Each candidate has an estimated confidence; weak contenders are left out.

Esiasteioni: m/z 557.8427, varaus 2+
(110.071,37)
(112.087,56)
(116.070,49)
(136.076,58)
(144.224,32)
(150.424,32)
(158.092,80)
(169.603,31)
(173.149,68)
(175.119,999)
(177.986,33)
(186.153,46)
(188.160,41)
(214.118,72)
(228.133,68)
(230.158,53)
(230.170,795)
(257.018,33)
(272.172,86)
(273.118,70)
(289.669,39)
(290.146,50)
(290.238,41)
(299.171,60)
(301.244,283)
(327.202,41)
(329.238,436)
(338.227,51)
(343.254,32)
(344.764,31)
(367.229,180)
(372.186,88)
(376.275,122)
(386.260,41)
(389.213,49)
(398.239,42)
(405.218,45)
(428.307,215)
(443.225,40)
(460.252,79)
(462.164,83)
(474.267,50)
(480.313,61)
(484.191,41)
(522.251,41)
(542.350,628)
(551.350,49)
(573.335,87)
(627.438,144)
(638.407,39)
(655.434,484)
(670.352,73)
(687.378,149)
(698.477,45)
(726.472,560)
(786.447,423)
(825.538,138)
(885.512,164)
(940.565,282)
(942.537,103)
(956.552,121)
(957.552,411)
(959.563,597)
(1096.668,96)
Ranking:
1. [TMT6plex]-VVNLAVDR - confident, 99%
Mods: a TMT 6/10/11-plex tag on the N-terminus
Matched intensity: 69%
Residues the ladder does not order: none
Ion assignments:
(110.071,37) "?"
(112.087,56) "R-17 immonium"
(116.070,49) "?"
(136.076,58) "?"
(144.224,32) "?"
(150.424,32) "?"
(158.092,80) "y1-17"
(169.603,31) "?"
(173.149,68) "?"
(175.119,999) "y1"
(177.986,33) "?"
(186.153,46) "?"
(188.160,41) "?"
(214.118,72) "internal VN"
(228.133,68) "internal NL"
(230.158,53) "?"
(230.170,795) "whole tag"
(257.018,33) "?"
(272.172,86) "?"
(273.118,70) "y2-17"
(289.669,39) "?"
(290.146,50) "y2"
(290.238,41) "?"
(299.171,60) "internal NLA"
(301.244,283) "a1"
(327.202,41) "internal VNL"
(329.238,436) "b1"
(338.227,51) "?"
(343.254,32) "?"
(344.764,31) "?"
(367.229,180) "?"
(372.186,88) "y3-17"
(376.275,122) "?"
(386.260,41) "?"
(389.213,49) "y3"
(398.239,42) "internal VNLA"
(405.218,45) "?"
(428.307,215) "b2"
(443.225,40) "y4-17"
(460.252,79) "y4"
(462.164,83) "?"
(474.267,50) "?"
(480.313,61) "?"
(484.191,41) "?"
(522.251,41) "?"
(542.350,628) "b3"
(551.350,49) "?"
(573.335,87) "y5"
(627.438,144) "a4"
(638.407,39) "b4-17"
(655.434,484) "b4"
(670.352,73) "y6-17"
(687.378,149) "y6"
(698.477,45) "a5"
(726.472,560) "b5"
(786.447,423) "y7"
(825.538,138) "b6"
(885.512,164) "?"
(940.565,282) "b7"
(942.537,103) "?"
(956.552,121) "?"
(957.552,411) "?"
(959.563,597) "?"
(1096.668,96) "?"

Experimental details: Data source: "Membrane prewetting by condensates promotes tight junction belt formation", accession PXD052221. Sample: Canis lupus familiaris. Recorded for this sample: strain: MDCK-II. The digest was prepared with trypsin. Data were collected on Orbitrap Fusion Lumos.